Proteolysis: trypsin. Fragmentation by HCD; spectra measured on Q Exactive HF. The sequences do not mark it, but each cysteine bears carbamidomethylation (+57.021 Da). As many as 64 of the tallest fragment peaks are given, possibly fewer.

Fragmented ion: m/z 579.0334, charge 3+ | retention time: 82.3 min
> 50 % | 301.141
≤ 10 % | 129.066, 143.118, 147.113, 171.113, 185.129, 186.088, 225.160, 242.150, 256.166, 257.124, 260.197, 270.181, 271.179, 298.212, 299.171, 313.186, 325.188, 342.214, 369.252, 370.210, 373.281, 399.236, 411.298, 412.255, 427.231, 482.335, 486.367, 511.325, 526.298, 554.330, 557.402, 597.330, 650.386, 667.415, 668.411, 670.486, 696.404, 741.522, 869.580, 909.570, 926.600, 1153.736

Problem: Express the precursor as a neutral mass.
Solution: Taking the proton mass 1.00728 off the m/z and then multiplying by 3 gives 1734.078 Da.

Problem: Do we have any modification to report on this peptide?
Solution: No, nothing to report.

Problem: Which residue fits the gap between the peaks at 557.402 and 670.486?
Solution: With a residue mass of 113.084, leucine or isoleucine (L/I) matches the gap of 113.084.

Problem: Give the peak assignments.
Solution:
- 147.113: y1 +K
- 260.197: y2 +L
- 373.281: y3 +L
- 486.367: y4 +L
- 557.402: y5 +A
- 670.486: y6 +L
- 741.522: y7 +A
- 869.580: y8 +Q
- 926.600: y9 +G
- 1153.736: y12 +GGI
- 171.113: b2 +VA
- 270.181: b3 +V
- 511.325: b6 +LGA
- 696.404: b9 +AGG
- 909.570: y9-17
- 143.118: a2
- 668.411: a9
- 186.088: AGG internal
- 242.150: LGA internal
- 256.166: ALA internal
- 257.124: GQA internal
- 298.212: LAL internal
- 299.171: IGQ internal
- 313.186: QAL internal
- 369.252: ALAL internal
- 370.210: IGQA internal
- 411.298: LALL internal

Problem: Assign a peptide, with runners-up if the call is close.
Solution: VAVLGAAGGIGQALALLLK
Certainty: firm, 99%

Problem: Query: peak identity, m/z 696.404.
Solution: Assignment for m/z 696.404: b9, i.e. the first 9 residues (VAVLGAAGG), charge 1+.

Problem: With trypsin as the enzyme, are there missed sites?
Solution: Count: 0.